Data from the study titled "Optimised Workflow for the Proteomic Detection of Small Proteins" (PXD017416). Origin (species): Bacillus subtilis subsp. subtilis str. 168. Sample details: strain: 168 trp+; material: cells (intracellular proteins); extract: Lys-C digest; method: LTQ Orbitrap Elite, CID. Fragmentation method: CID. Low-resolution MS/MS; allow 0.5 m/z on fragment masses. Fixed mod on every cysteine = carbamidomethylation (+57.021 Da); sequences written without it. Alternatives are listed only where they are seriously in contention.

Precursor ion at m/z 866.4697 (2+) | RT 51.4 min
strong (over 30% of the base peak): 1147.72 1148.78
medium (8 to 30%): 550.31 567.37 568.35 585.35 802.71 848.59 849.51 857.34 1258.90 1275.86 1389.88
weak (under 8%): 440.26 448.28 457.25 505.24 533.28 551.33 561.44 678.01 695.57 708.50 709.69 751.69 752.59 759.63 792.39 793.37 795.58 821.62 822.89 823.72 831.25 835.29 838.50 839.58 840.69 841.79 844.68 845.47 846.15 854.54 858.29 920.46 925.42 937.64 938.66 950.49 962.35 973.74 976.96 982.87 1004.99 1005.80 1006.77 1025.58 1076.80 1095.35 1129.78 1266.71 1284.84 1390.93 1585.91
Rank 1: AGTLNQPINDFLSLTK (confidence 0.99)
Modifications: none
Mass error: +2.6 ppm
From protein: Uncharacterized protein YvzA (yvzA, O32265)
Residues: 29-44
Species: Bacillus subtilis
Observed mass: 1730.925 Da
Order not shown by the fragments: T3-L4, P7-I8, S13-T15
Fragment annotation:
b_5-NH3: 440.26
y_4: 448.28
b_5: 457.25
y_5: 561.44
b_6-H2O: 567.37
b_6-NH3: 568.35
b_6: 585.35
y_12²⁺: 695.57
y_6: 708.50
b_8: 795.58
y_14²⁺: 802.71
y_7: 823.72
y_15²⁺: 831.25
precursor-H2O²⁺: 857.34
y_8: 937.64
y_8 13C: 938.66
y_10-H2O: 1129.78
y_10: 1147.72
y_10 13C: 1148.78
y_11-NH3: 1258.90
b_12-H2O: 1266.71
y_11: 1275.86
b_12: 1284.84
y_12: 1389.88
y_12 13C: 1390.93
b_15: 1585.91